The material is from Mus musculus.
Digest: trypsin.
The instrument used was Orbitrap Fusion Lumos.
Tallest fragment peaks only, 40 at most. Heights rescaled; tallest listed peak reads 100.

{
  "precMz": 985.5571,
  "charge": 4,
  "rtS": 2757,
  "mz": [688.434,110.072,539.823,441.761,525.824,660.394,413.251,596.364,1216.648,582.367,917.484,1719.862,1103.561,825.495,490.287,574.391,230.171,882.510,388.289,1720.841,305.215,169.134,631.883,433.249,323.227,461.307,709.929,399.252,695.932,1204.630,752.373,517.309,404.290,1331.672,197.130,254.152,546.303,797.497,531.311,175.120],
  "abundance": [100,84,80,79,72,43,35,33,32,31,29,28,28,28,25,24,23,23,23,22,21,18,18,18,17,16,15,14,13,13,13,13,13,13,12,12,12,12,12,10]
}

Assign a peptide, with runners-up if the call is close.
[+304.2071]-VGINHGPVIAGVIGAQK[+304.2071]PQYDIWGNTVNVASR (99%)

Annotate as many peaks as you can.
b4 (688.434) | imm H (110.072) | b8²⁺ (539.823) | b6²⁺ (441.761) | b11²⁺ (660.394) | b5²⁺ (413.251) | b9²⁺ (596.364) | y11 (1216.648) | y9 (917.484) | y15 (1719.862) | y10 (1103.561) | b5 (825.495) | b7²⁺ (490.287) | b3 (574.391) | b6 (882.510) | cleaved tag (305.215) | internal PV-CO (169.134) | b10²⁺ (631.883) | b6-NH3²⁺ (433.249) | b2 (461.307) | b12²⁺ (709.929) | y19²⁺ (1204.630) | y12 (1331.672) | internal PV (197.130) | internal GPV (254.152) | y5 (546.303) | a5 (797.497) | b8-NH3²⁺ (531.311) | y1 (175.120)

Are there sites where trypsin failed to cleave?
Missed cleavages: none.

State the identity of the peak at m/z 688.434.
The m/z 688.434 peak is b4, meaning the first 4 residues (VGIN), charge 1+.

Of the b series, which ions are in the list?
b2, b3, b4, b5, b6, b7, b8, b9, b10, b11 and b12.

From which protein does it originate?
Adenylate cyclase type 2 (Adcy2, Q80TL1), residues 998 to 1029.